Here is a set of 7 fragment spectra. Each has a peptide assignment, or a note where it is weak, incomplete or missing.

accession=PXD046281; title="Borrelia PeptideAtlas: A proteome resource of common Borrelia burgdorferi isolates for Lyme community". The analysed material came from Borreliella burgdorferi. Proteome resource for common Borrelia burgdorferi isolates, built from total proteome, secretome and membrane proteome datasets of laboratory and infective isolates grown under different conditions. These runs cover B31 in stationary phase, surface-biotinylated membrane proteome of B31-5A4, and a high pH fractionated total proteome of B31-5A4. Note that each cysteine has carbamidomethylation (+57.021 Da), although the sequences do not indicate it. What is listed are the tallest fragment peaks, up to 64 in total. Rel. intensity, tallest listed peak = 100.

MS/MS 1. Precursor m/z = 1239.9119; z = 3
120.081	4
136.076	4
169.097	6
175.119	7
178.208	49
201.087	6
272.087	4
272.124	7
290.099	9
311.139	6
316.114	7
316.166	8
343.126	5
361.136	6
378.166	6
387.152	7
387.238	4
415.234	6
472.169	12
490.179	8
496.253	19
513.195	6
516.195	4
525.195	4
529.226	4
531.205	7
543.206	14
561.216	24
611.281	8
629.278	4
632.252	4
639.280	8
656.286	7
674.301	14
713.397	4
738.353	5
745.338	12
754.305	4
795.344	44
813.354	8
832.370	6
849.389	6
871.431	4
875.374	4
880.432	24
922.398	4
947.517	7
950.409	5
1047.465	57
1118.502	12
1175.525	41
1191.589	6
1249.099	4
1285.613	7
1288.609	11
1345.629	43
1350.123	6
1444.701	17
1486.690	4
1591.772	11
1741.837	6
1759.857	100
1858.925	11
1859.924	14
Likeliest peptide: SSDAEALASSVSDN[+0.9840]GGVYFVPAFVGLGAPHW[+15.9949]DSYAR at M+1
Estimated confidence: almost certain
Theoretical neutral mass: 3715.7067 Da; Cleavages seen: 24 of 35
Annotated peaks:
120.081	4 "F immonium"
136.076	4 "Y immonium"
169.097	6 "internal PA"
175.119	7 "y1"
178.208	49 "?"
201.087	6 "internal AE"
272.087	4 "b3-H2O"
272.124	7 "internal AEA"
290.099	9 "b3"
311.139	6 "internal YF"
316.114	7 "internal DAE"
316.166	8 "internal PAF"
343.126	5 "b4-H2O"
361.136	6 "b4"
378.166	6 "?"
387.152	7 "internal DAEA"
387.238	4 "?"
415.234	6 "internal FVPA"
472.169	12 "b5-H2O"
490.179	8 "b5"
496.253	19 "y4"
513.195	6 "?"
516.195	4 "?"
525.195	4 "?"
529.226	4 "?"
531.205	7 "?"
543.206	14 "b6-H2O"
561.216	24 "b6"
611.281	8 "y5"
629.278	4 "?"
632.252	4 "?"
639.280	8 "?"
656.286	7 "b7-H2O"
674.301	14 "b7"
713.397	4 "?"
738.353	5 "?"
745.338	12 "b8"
754.305	4 "?"
795.344	44 "y6-H2O"
813.354	8 "y6"
832.370	6 "b9"
849.389	6 "?"
871.431	4 "y16-H2O^2"
875.374	4 "?"
880.432	24 "y16^2"
922.398	4 "?"
947.517	7 "?"
950.409	5 "y7"
1047.465	57 "y8"
1118.502	12 "y9"
1175.525	41 "y10"
1191.589	6 "y22^2"
1249.099	4 "y23^2"
1285.613	7 "?"
1288.609	11 "y11"
1345.629	43 "y12"
1350.123	6 "y25^2"
1444.701	17 "y13"
1486.690	4 "y28^2"
1591.772	11 "y14"
1741.837	6 "y16-H2O"
1759.857	100 "y16"
1858.925	11 "y17"
1859.924	14 "y17 13C"

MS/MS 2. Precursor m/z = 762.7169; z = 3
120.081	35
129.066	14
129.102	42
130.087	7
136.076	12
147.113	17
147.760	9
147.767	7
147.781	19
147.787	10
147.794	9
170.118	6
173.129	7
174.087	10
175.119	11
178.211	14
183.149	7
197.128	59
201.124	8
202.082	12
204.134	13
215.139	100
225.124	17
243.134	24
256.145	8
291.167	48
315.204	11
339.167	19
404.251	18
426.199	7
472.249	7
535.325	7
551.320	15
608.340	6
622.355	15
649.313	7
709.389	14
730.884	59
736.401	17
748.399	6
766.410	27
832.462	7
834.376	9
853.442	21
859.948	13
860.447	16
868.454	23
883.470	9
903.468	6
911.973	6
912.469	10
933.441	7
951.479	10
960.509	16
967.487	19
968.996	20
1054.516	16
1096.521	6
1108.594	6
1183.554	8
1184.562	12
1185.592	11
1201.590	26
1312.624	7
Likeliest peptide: [+42.0106]-EINSPIM[+15.9949]IQFSNSGSAFISGK at M+1
Estimated confidence: highly likely
Theoretical neutral mass: 2284.1045 Da; Cleavages seen: 12 of 20
Annotated peaks:
120.081	35 "F immonium"
129.066	14 "?"
129.102	42 "y1-H2O"
130.087	7 "y1-NH3"
136.076	12 "?"
147.113	17 "y1"
147.760	9 "?"
147.767	7 "?"
147.781	19 "?"
147.787	10 "?"
147.794	9 "?"
170.118	6 "?"
173.129	7 "?"
174.087	10 "?"
175.119	11 "?"
178.211	14 "?"
183.149	7 "?"
197.128	59 "?"
201.124	8 "?"
202.082	12 "?"
204.134	13 "y2"
215.139	100 "?"
225.124	17 "?"
243.134	24 "?"
256.145	8 "?"
291.167	48 "y3"
315.204	11 "?"
339.167	19 "?"
404.251	18 "y4"
426.199	7 "?"
472.249	7 "?"
535.325	7 "?"
551.320	15 "y5"
608.340	6 "?"
622.355	15 "y6"
649.313	7 "?"
709.389	14 "y7"
730.884	59 "?"
736.401	17 "?"
748.399	6 "y8-H2O"
766.410	27 "y8"
832.462	7 "?"
834.376	9 "?"
853.442	21 "y9"
859.948	13 "?"
860.447	16 "?"
868.454	23 "?"
883.470	9 "?"
903.468	6 "?"
911.973	6 "?"
912.469	10 "?"
933.441	7 "?"
951.479	10 "?"
960.509	16 "?"
967.487	19 "y10"
968.996	20 "?"
1054.516	16 "y11"
1096.521	6 "?"
1108.594	6 "?"
1183.554	8 "?"
1184.562	12 "y12-NH3"
1185.592	11 "?"
1201.590	26 "y12"
1312.624	7 "y13-NH3"

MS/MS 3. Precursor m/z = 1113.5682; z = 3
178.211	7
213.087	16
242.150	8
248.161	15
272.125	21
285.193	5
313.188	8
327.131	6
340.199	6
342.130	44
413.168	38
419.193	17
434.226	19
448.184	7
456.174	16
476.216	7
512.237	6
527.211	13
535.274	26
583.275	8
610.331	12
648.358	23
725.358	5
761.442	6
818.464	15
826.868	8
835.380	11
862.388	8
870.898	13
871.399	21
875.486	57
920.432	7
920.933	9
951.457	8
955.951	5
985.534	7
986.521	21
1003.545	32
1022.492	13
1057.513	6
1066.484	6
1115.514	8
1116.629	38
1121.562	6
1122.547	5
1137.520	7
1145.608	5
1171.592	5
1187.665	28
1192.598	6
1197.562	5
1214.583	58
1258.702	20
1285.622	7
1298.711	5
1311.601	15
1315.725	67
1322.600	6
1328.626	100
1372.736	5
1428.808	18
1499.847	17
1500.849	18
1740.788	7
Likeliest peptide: [+42.0106]-DIFGQDPN[+0.9840]KGVNPDEAVAIGAAIQGGILTGETK
Estimated confidence: highly likely
Lower-ranked matches: [+42.0106]-DIFGQ[+0.9840]DPNKGVNPDEAVAIGAAIQGGILTGETK, less likely
Localization is not certain.
Theoretical neutral mass: 3337.6678 Da; Cleavages seen: 19 of 32
Annotated peaks, assuming the first:
178.211	7 "?"
213.087	16 "internal DP"
242.150	8 "internal IQ"
248.161	15 "y2"
272.125	21 "?"
285.193	5 "internal KGV"
313.188	8 "internal AIQ"
327.131	6 "internal NPD"
340.199	6 "?"
342.130	44 "internal PDE"
413.168	38 "internal PDEA"
419.193	17 "?"
434.226	19 "y4"
448.184	7 "internal FGQD"
456.174	16 "internal QDPN[+0.9840]"
476.216	7 "?"
512.237	6 "internal PDEAV"
527.211	13 "?"
535.274	26 "y5"
583.275	8 "internal PDEAVA"
610.331	12 "?"
648.358	23 "y6"
725.358	5 "?"
761.442	6 "y7"
818.464	15 "y8"
826.868	8 "b15-NH3^2"
835.380	11 "b15^2"
862.388	8 "?"
870.898	13 "b16^2"
871.399	21 "b16^2 13C"
875.486	57 "y9"
920.432	7 "b17^2"
920.933	9 "b17^2 13C"
951.457	8 "?"
955.951	5 "b18^2"
985.534	7 "y10-H2O"
986.521	21 "y10-NH3"
1003.545	32 "y10"
1022.492	13 "?"
1057.513	6 "?"
1066.484	6 "?"
1115.514	8 "b10"
1116.629	38 "y11"
1121.562	6 "?"
1122.547	5 "?"
1137.520	7 "?"
1145.608	5 "?"
1171.592	5 "?"
1187.665	28 "y12"
1192.598	6 "?"
1197.562	5 "?"
1214.583	58 "b11"
1258.702	20 "y13"
1285.622	7 "?"
1298.711	5 "?"
1311.601	15 "b12-NH3"
1315.725	67 "y14"
1322.600	6 "?"
1328.626	100 "b12"
1372.736	5 "?"
1428.808	18 "y15"
1499.847	17 "y16"
1500.849	18 "y16 13C"
1740.788	7 "b16"

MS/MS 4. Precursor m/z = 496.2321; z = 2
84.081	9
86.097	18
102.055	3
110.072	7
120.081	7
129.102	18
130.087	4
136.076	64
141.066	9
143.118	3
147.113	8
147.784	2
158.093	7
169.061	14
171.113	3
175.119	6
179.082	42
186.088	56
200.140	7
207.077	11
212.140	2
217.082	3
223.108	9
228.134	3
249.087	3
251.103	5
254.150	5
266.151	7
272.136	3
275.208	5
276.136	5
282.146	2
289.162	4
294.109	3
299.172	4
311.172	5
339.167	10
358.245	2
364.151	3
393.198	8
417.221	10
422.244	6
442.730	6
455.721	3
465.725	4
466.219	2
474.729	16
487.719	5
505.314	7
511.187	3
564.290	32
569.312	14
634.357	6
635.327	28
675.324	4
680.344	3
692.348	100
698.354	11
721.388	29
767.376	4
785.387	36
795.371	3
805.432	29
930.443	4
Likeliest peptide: [+42.0106]-YSEFM[+15.9949]KK at M+1
Estimated confidence: highly likely
Theoretical neutral mass: 989.4528 Da; Cleavages seen: 6 of 6
Annotated peaks:
84.081	9 "K-NH3 immonium"
86.097	18 "?"
102.055	3 "E immonium"
110.072	7 "?"
120.081	7 "F immonium"
129.102	18 "y1-H2O"
130.087	4 "y1-NH3"
136.076	64 "Y immonium"
141.066	9 "?"
143.118	3 "?"
147.113	8 "y1"
147.784	2 "?"
158.093	7 "?"
169.061	14 "?"
171.113	3 "?"
175.119	6 "?"
179.082	42 "?"
186.088	56 "?"
200.140	7 "?"
207.077	11 "?"
212.140	2 "?"
217.082	3 "?"
223.108	9 "?"
228.134	3 "?"
249.087	3 "?"
251.103	5 "?"
254.150	5 "?"
266.151	7 "?"
272.136	3 "?"
275.208	5 "y2"
276.136	5 "?"
282.146	2 "?"
289.162	4 "?"
294.109	3 "?"
299.172	4 "?"
311.172	5 "?"
339.167	10 "?"
358.245	2 "y3-CH4SO"
364.151	3 "internal SEF"
393.198	8 "y6^2"
417.221	10 "?"
422.244	6 "y3"
442.730	6 "?"
455.721	3 "?"
465.725	4 "?"
466.219	2 "?"
474.729	16 "?"
487.719	5 "?"
505.314	7 "y4-CH4SO"
511.187	3 "internal SEFM[+15.9949]"
564.290	32 "?"
569.312	14 "y4"
634.357	6 "y5-CH4SO"
635.327	28 "?"
675.324	4 "?"
680.344	3 "y5-H2O"
692.348	100 "?"
698.354	11 "y5"
721.388	29 "y6-CH4SO"
767.376	4 "y6-H2O"
785.387	36 "y6"
795.371	3 "?"
805.432	29 "?"
930.443	4 "?"

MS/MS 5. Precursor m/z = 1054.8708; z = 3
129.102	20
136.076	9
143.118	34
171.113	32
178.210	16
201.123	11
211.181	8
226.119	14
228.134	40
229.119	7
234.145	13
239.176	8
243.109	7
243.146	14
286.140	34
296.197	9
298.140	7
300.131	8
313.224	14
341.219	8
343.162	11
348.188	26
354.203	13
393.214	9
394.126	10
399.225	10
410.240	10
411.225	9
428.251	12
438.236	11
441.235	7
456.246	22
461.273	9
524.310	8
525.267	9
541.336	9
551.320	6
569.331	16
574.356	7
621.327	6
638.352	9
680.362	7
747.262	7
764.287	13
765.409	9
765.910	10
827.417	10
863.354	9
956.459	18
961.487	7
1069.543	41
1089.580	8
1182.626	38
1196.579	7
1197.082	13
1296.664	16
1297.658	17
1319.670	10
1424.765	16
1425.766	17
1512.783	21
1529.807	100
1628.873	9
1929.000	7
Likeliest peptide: none found

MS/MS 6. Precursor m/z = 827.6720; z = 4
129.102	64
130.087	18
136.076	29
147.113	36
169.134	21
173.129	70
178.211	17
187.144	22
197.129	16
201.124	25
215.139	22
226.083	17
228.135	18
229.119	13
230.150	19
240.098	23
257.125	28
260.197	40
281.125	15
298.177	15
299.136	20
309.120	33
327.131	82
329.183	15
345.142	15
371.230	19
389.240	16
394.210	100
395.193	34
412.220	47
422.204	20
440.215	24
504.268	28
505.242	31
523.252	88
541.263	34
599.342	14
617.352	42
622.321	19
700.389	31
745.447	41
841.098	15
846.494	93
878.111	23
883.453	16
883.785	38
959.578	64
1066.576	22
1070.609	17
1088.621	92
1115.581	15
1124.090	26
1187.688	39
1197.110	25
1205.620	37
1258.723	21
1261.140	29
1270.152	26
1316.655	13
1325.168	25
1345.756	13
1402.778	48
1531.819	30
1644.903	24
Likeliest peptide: [-18.0106]-ENTITVQQ[+0.9840]YDSNGTKLEGSAVEITKLDEIK at M+1
Estimated confidence: less likely
Lower-ranked matches: [-18.0106]-ENTITVQQYDSNGTKLEGSAVEITKLDEIK at M+2, less likely; [-18.0106]-ENTITVQ[+0.9840]QYDSNGTKLEGSAVEITKLDEIK at M+1, less likely; [-18.0106]-ENTITVQQYDSN[+0.9840]GTKLEGSAVEITKLDEIK at M+1, less likely
Deamidation and a 13C precursor both add about 1 Da.
Annotated peaks, assuming the first:
129.102	64 "y1-H2O"
130.087	18 "y1-NH3"
136.076	29 "Y immonium"
147.113	36 "y1"
169.134	21 "?"
173.129	70 "internal TV-CO"
178.211	17 "?"
187.144	22 "internal TI-CO"
197.129	16 "internal TI-H2O"
201.124	25 "internal TV"
215.139	22 "internal TI"
226.083	17 "b2"
228.135	18 "internal VQ"
229.119	13 "internal VE"
230.150	19 "internal TK"
240.098	23 "?"
257.125	28 "?"
260.197	40 "y2"
281.125	15 "?"
298.177	15 "?"
299.136	20 "a3"
309.120	33 "b3-H2O"
327.131	82 "b3"
329.183	15 "internal NTI"
345.142	15 "internal EGSA"
371.230	19 "y3-H2O"
389.240	16 "y3"
394.210	100 "?"
395.193	34 "?"
412.220	47 "a4"
422.204	20 "b4-H2O"
440.215	24 "b4"
504.268	28 "y4"
505.242	31 "?"
523.252	88 "b5-H2O"
541.263	34 "b5"
599.342	14 "y5-H2O"
617.352	42 "y5"
622.321	19 "b6-H2O"
700.389	31 "?"
745.447	41 "y6"
841.098	15 "?"
846.494	93 "y7"
878.111	23 "?"
883.453	16 "?"
883.785	38 "?"
959.578	64 "y8"
1066.576	22 "y20^2"
1070.609	17 "y9-H2O"
1088.621	92 "y9"
1115.581	15 "y21-NH3^2"
1124.090	26 "y21^2"
1187.688	39 "y10"
1197.110	25 "y22-NH3^2"
1205.620	37 "y22^2"
1258.723	21 "y11"
1261.140	29 "y23-H2O^2"
1270.152	26 "y23^2"
1316.655	13 "?"
1325.168	25 "y24-H2O^2"
1345.756	13 "y12"
1402.778	48 "y13"
1531.819	30 "y14"
1644.903	24 "y15"

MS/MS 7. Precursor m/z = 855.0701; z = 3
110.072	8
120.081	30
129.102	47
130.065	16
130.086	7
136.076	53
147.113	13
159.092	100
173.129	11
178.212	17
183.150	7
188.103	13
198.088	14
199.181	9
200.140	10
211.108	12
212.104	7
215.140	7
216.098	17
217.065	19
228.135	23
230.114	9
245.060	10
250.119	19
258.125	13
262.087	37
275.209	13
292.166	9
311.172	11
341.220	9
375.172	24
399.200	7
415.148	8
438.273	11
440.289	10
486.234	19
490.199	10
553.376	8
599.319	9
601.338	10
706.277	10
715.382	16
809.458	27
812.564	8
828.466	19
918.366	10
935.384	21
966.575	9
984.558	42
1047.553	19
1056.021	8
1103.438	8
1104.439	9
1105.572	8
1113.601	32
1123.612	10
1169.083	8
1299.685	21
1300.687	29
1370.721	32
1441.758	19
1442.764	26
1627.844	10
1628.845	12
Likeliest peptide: M[+15.9949]NIDTDTQWAAWEGVLNYYKK at M+1
Estimated confidence: almost certain
Theoretical neutral mass: 2561.1897 Da; Cleavages seen: 16 of 20
Annotated peaks:
110.072	8 "?"
120.081	30 "?"
129.102	47 "y1-H2O"
130.065	16 "?"
130.086	7 "y1-NH3"
136.076	53 "Y immonium"
147.113	13 "y1"
159.092	100 "W immonium"
173.129	11 "?"
178.212	17 "?"
183.150	7 "?"
188.103	13 "?"
198.088	14 "b2-CH4SO"
199.181	9 "?"
200.140	10 "internal NI-CO"
211.108	12 "?"
212.104	7 "internal TQ-H2O"
215.140	7 "?"
216.098	17 "?"
217.065	19 "?"
228.135	23 "internal NI"
230.114	9 "internal TQ"
245.060	10 "b2-NH3"
250.119	19 "?"
258.125	13 "internal WA"
262.087	37 "b2"
275.209	13 "y2"
292.166	9 "internal YK"
311.172	11 "b3-CH4SO"
341.220	9 "?"
375.172	24 "b3"
399.200	7 "?"
415.148	8 "?"
438.273	11 "y3"
440.289	10 "?"
486.234	19 "?"
490.199	10 "b4"
553.376	8 "?"
599.319	9 "?"
601.338	10 "y4"
706.277	10 "b6"
715.382	16 "y5"
809.458	27 "?"
812.564	8 "?"
828.466	19 "y6"
918.366	10 "?"
935.384	21 "b8"
966.575	9 "?"
984.558	42 "y8"
1047.553	19 "?"
1056.021	8 "?"
1103.438	8 "?"
1104.439	9 "b9-NH3"
1105.572	8 "?"
1113.601	32 "y9"
1123.612	10 "?"
1169.083	8 "?"
1299.685	21 "y10"
1300.687	29 "y10 13C"
1370.721	32 "y11"
1441.758	19 "y12"
1442.764	26 "y12 13C"
1627.844	10 "y13"
1628.845	12 "y13 13C"